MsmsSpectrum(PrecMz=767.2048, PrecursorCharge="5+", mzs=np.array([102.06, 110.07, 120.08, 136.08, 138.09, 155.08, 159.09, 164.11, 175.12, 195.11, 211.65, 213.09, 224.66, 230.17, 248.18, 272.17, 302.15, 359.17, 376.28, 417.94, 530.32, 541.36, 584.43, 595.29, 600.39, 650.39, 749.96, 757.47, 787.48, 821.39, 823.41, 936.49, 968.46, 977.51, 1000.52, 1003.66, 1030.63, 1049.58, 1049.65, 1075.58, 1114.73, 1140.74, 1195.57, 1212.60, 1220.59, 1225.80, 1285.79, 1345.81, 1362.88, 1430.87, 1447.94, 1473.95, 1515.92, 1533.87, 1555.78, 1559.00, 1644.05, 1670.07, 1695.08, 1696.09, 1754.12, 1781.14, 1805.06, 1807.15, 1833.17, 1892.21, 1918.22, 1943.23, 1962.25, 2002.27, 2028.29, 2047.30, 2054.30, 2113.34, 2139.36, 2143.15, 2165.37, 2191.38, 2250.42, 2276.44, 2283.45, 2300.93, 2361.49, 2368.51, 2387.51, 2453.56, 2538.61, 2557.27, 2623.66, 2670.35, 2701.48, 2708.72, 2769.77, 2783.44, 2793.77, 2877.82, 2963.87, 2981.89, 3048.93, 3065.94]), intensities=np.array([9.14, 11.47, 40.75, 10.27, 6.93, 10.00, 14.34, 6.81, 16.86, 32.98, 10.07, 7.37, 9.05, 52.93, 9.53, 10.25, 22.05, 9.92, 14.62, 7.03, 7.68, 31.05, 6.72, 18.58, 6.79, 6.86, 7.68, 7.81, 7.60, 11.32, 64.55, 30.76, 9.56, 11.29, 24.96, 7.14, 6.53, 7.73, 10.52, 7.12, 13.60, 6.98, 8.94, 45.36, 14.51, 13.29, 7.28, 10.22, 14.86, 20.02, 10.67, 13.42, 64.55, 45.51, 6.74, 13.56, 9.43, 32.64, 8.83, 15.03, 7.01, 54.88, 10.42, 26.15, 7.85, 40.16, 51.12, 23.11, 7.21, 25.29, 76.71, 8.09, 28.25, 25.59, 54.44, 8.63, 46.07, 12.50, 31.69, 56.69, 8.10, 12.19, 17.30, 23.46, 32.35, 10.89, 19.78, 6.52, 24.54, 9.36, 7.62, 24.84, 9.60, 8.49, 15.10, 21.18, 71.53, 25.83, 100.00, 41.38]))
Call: (tmt)-YSDIDIILLK(tmt)GDVEEDETIPDSEQDIRPR
Posterior probability: 90%
Mods: a TMT 6/10/11-plex tag on the N-terminus and a TMT 6/10/11-plex tag on K10
Monoisotopic mass: 3830.9831 Da
Precursor error: +1.2 ppm
Backbone bonds with an ion: 13 of 28
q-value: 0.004
Protein: Transportin-1 (TNPO1, Q92973)
Residues: 318-346
Taxon: Homo sapiens
Residues the ladder does not order: Y1-D3, I4-D5, K10-D12, V13-D16, E17-I19, P20-D21, S22-D25, I26-R27
Peaks accounted for: 823.41 = b5 | 230.17 = tag ion | 1212.60 = y10 | 541.36 = y4 | 936.49 = b6 | 1000.52 = y8 | 595.29 = b3 | 175.12 = y1 | 1805.06 = b12 | 136.08 = imm. Y | 272.17 = y2 | 2670.35 = y21 | 102.06 = imm. E | 1195.57 = y10-NH3 | 2783.44 = y22 | 1049.58 = b7 | 1555.78 = y13 | 2557.27 = y20

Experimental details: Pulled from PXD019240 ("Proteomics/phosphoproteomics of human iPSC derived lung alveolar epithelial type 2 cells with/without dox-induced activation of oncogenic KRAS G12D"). Organism: Homo sapiens. Proteolysis was carried out with trypsin. Acquisition instrument: Q Exactive HF-X. Fragments with a clear isotope pattern were recalculated as singly charged ions.